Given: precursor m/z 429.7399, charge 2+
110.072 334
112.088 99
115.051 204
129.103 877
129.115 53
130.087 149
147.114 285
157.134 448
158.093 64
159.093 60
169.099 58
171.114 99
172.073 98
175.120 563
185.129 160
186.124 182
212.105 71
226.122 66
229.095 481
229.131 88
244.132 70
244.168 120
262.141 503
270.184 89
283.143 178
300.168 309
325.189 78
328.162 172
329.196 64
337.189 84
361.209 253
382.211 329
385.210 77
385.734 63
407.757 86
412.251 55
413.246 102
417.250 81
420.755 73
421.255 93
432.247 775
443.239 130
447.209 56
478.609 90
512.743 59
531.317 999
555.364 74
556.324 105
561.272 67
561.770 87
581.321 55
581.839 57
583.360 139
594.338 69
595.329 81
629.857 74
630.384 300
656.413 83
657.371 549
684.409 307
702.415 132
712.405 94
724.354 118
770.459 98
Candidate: GGNVVAVDK 0.99
PTMs: none | Formula: C36H63N11O13 | Mass error: +5.3 ppm | Bond coverage: 7 of 8 | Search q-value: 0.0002 | Precursor neutral mass: 857.465 Da | Order not fixed by the main ion series: none
Ions assigned: 115.05 is b2, 129.10 is y1-H2O, 130.09 is y1-NH3, 147.11 is y1, 229.10 is b3, 244.13 is y2-H2O, 262.14 is y2, 270.18 is internal VVA, 300.17 is a4, 328.16 is b4, 361.21 is y3, 385.21 is internal VAVD, 432.25 is y4, 531.32 is y5, 630.38 is y6

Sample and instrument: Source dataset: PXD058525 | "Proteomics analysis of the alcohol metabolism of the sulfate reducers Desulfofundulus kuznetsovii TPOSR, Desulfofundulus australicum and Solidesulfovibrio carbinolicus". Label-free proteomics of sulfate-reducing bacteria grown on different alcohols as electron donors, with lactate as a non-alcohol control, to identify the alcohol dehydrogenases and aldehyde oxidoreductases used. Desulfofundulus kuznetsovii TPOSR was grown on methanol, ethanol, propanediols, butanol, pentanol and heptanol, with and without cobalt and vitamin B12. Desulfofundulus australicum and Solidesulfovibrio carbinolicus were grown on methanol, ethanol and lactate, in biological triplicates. Sample conditions: material: cells; genotype: wild type; treatment: electron donor: ethanol; dose: 20 mM; medium: sulfate basal medium with cobalt and vitamin B12; time: mid-exponential phase. The peptides result from digestion with trypsin. Peptides were fragmented with HCD and the spectra were recorded on Orbitrap Exploris 480.